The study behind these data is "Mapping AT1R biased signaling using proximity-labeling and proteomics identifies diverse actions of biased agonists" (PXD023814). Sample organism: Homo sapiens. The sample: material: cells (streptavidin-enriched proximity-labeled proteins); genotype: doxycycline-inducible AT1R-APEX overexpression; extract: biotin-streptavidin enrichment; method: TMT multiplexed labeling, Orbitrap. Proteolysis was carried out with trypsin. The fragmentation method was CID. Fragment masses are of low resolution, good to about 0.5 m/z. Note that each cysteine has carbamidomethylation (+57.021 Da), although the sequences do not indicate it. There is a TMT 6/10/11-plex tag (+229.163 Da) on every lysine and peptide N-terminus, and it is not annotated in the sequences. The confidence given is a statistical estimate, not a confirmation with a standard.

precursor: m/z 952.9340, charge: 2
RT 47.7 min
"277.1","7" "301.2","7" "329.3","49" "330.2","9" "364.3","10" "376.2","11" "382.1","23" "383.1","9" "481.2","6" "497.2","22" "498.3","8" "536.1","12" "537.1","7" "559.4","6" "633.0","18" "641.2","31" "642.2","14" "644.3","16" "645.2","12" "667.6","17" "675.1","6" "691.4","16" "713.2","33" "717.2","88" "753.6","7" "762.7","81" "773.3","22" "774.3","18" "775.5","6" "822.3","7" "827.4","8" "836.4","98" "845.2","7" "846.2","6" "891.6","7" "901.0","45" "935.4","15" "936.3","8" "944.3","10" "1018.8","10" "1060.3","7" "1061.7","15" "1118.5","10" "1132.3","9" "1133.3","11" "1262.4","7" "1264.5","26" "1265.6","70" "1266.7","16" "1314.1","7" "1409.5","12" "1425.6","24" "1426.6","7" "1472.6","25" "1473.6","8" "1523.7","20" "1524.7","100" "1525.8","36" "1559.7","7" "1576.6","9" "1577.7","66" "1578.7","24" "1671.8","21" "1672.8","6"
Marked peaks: 382.1 (y3 +FES), 481.2 (y4 +V), 641.2 (y5 +C), 845.2 (y7 +GF), 1132.3 (y10 +GDD), 1576.6 (y14), 329.3 (b1 +V), 497.2 (b3 +PA), 644.3 (b4 +F), 773.3 (b5 +E), 1060.3 (b8 +GDD), 1264.5 (b10 +GF), 1523.7 (b12 +CV), 827.4 (y7-H2O), 301.2 (a1), 498.3 (b3 iso1), 642.2 (y5 iso1)
Candidate peptides:
  VPAFEGDDGFCVFES: 0.99
Elemental formula: C83[13C]4H122N17[15N]O28S
Calculated monoisotopic mass: 1903.8501 Da
Mass error: +1.7 ppm
Matched intensity: 21%
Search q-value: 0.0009
Protein's organism: Homo sapiens
Order taken from the database: P2-A3, G6-D8, G9-F10, F13-S15